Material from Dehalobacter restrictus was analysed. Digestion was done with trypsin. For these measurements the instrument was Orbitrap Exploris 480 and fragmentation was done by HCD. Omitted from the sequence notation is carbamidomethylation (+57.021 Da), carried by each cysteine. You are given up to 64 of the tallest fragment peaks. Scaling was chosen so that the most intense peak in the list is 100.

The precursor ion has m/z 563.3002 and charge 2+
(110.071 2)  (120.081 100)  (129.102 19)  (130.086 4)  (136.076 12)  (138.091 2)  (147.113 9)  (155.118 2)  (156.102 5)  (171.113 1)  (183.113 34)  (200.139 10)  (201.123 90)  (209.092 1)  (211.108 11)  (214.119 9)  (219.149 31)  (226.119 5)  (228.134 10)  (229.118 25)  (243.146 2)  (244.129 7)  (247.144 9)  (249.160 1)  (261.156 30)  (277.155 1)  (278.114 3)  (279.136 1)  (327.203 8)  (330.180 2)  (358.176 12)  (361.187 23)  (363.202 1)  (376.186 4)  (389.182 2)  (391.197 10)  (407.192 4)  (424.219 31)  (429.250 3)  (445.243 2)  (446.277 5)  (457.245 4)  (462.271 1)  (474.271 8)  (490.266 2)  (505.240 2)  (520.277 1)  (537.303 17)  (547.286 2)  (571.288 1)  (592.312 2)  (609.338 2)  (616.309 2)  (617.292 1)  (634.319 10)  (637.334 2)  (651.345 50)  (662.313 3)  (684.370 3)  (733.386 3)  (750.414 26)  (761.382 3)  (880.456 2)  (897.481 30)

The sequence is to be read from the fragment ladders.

The precursor appears at m/z 563.3002 with charge 2+; its neutral mass is 1124.586 Da.

For the y series, read from the C-terminus and start from water plus a proton (19.018):
y1 147.113: +128.095 = K
y2 261.156: +114.043 = N
y3 424.219: +163.063 = Y
y4 537.303: +113.084 = L/I
y5 651.345: +114.042 = N
y6 750.414: +99.069 = V
y7 897.481: +147.067 = F
What is left from the last y ion to MH+: 228.11 = a gap, perhaps D + L/I, or E + V, or M + P

b ladder, read from the N-terminal end, beginning with a proton (1.007):
b2 229.118: +228.111 = a gap, perhaps D + L/I, or E + V, or M + P
b3 376.186: +147.068 = F

Result: [228.111 Da]FVNLYNK, incomplete where a mass is shown. Mass does not tell L from I, so L stands for either.

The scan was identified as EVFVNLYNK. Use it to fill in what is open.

EV weighs 228.111, for the gap of 228.111.
Peptide mass: 1124.587 Da (calculated).

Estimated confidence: 0.99
Peak assignments: 147.113 is y_1 +K | 261.156 is y_2 +N | 424.219 is y_3 +Y | 537.303 is y_4 +L | 651.345 is y_5 +N | 750.414 is y_6 +V | 897.481 is y_7 +F | 229.118 is b_2 +EV | 376.186 is b_3 +F | 129.102 is y_1-H2O | 130.086 is y_1-NH3 | 243.146 is y_2-H2O | 244.129 is y_2-NH3 | 407.192 is y_3-NH3 | 520.277 is y_4-NH3 | 634.319 is y_5-NH3 | 733.386 is y_6-NH3 | 880.456 is y_7-NH3 | 490.266 is y_8-NH3 2+ | 211.108 is b_2-H2O | 358.176 is b_3-H2O | 457.245 is b_4-H2O | 571.288 is b_5-H2O | 684.370 is b_6-H2O | 201.123 is a_2 | 200.139 is int(NL-CO) | 214.119 is int(VN) | 219.149 is int(VF-CO) | 228.134 is int(NL) | 247.144 is int(VF) | 249.160 is int(LY-CO) | 277.155 is int(LY) | 278.114 is int(YN) | 327.203 is int(VNL) | 361.187 is int(FVN) | 391.197 is int(NLY) | 474.271 is int(FVNL) | 505.240 is int(NLYN) | 120.081 is imm F | 136.076 is imm Y